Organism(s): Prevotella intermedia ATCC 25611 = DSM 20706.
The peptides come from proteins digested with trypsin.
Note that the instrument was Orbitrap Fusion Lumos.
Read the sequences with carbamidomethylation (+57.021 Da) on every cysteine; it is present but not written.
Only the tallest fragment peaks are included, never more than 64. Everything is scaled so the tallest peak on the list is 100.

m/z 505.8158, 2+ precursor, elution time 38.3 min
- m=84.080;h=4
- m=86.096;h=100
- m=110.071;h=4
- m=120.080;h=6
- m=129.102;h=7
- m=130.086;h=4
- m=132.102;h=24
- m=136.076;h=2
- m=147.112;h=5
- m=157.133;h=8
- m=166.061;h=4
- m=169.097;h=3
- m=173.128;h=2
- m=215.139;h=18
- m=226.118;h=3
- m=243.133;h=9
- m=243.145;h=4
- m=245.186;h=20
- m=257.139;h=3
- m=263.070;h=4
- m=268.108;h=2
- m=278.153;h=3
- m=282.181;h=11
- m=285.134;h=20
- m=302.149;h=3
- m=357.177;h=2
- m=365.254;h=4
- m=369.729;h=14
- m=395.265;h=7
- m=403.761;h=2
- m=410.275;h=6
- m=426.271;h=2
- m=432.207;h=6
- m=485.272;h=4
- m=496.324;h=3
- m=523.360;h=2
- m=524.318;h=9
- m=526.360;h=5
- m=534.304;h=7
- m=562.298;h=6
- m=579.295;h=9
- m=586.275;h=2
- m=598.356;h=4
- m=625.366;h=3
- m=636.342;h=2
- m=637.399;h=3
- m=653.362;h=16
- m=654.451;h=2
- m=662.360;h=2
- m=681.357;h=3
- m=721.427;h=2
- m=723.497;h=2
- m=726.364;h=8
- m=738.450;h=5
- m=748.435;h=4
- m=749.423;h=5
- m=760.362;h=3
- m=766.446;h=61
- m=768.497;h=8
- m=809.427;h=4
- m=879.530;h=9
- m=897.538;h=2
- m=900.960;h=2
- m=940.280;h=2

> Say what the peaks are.
| m/z | ion |
|---|---|
| 132.10 | y1 +L |
| 245.19 | y2 +I |
| 526.36 | y5 +PAI |
| 654.45 | y6 +K |
| 768.50 | y7 +N |
| 897.54 | y8 +E |
| 243.13 | b2 +LE |
| 357.18 | b3 +N |
| 485.27 | b4 +K |
| 653.36 | b6 +PA |
| 766.45 | b7 +I |
| 879.53 | b8 +I |
| 748.44 | b7-H2O |
| 749.42 | b7-NH3 |
| 215.14 | a2 |
| 625.37 | a6 |
| 738.45 | a7 |
| 169.10 | PA internal |
| 243.15 | NK internal |
| 282.18 | PAI internal |
| 395.27 | PAII internal |
| 410.28 | KPAI internal |
| 84.08 | immonium K-NH3 |
| 86.10 | immonium L/I |

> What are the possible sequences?
  LENKPAIIL (99%)

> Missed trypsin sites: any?
Missed cleavages: none.

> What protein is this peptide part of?
Signal recognition particle protein (ffh, A0A2M8TPJ8), residues 95 to 103.

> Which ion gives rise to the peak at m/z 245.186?
m/z 245.186 is labelled y2, which refers to the last 2 residues (IL), charge 1+.

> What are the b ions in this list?
b2, b3, b4, b6, b7 and b8.